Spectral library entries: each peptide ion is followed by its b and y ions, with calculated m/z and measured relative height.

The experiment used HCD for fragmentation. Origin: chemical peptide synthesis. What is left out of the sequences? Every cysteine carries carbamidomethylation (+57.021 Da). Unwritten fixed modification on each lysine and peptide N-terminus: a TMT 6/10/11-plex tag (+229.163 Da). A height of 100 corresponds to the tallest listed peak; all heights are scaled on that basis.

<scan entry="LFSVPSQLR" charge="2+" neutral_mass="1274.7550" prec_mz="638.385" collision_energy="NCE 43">
<mz>175.12 288.20 343.25 416.26 490.32 503.29 577.35 600.35 676.42 699.41 773.48 786.45 860.51 933.52</mz>
<intensity>83 9 64 7 40 4 100 42 66 12 4 20 18 35</intensity>
<assignment>"y1" "y2" "b1" "y3" "b2" "y4" "b3" "y5" "b4" "y6" "b5" "y7" "b6" "y8"</assignment>
</scan>

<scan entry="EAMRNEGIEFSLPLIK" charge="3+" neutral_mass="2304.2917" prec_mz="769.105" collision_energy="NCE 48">
<mz>350.25 359.21 376.28 416.22 430.25 480.74 489.36 509.25 561.29 565.79 602.44 630.32 699.50 703.85 717.39 747.37 803.91 812.58 831.43 960.48 1017.50 1130.58 1259.63</mz>
<intensity>2 32 100 4 28 13 56 20 20 12 23 41 33 10 5 10 1 2 2 4 3 1 5</intensity>
<assignment>"y4^2" "b1" "y1" "b5^2" "b2" "b6^2" "y2" "b7^2" "b3" "b8^2" "y3" "b9^2" "y4" "b10^2" "b4" "b11^2" "b12^2" "y5" "b5" "b6" "b7" "b8" "b9"</assignment>
</scan>

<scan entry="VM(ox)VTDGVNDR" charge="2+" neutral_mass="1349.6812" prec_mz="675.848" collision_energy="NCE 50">
<mz>175.12 290.15 329.24 404.19 476.27 503.26 560.28 575.34 675.31 776.35 848.44 875.42</mz>
<intensity>100 9 44 5 8 3 80 2 15 2 1 2</intensity>
<assignment>"y1" "y2" "b1" "y3" "b2" "y4" "y5" "b3" "y6" "y7" "b6" "y8"</assignment>
</scan>

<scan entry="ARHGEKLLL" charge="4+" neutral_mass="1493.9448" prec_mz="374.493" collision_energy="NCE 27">
<mz>132.10 245.19 260.82 379.90 390.72 417.60 455.29 625.89</mz>
<intensity>11 4 3 50 3 100 66 1</intensity>
<assignment>"y1" "y2" "b5^3" "b6^3" "b5^2" "b7^3" "b8^3" "b7^2"</assignment>
</scan>

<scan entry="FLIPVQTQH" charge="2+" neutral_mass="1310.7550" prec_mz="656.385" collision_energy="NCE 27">
<mz>156.08 284.14 377.24 385.18 490.32 513.24 603.41 700.46 709.36 799.53 822.45 927.59 935.53 1028.63 1156.69</mz>
<intensity>95 14 8 27 16 7 100 2 27 27 3 18 3 16 37</intensity>
<assignment>"y1" "y2" "b1" "y3" "b2" "y4" "b3" "b4" "y6" "b5" "y7" "b6" "y8" "b7" "b8"</assignment>
</scan>

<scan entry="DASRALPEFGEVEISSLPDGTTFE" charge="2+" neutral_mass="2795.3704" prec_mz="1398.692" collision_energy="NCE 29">
<mz>295.13 345.20 659.37 730.40 766.33 815.92 843.49 872.46 879.41 915.98 959.49 1016.03 1053.47 1069.58 1122.07 1201.11 1216.65 1251.63 1325.17 1402.72 1501.78 1630.83 1743.91</mz>
<intensity>3 20 3 3 100 11 40 11 11 11 11 23 6 9 43 6 6 6 3 6 6 6 6</intensity>
<assignment>"y2" "b1" "b4" "b5" "y7" "b13^2" "b6" "b14^2" "y8" "b15^2" "b16^2" "b17^2" "y10" "b8" "b19^2" "b21^2" "b9" "b22^2" "b23^2" "b11" "b12" "b13" "b14"</assignment>
</scan>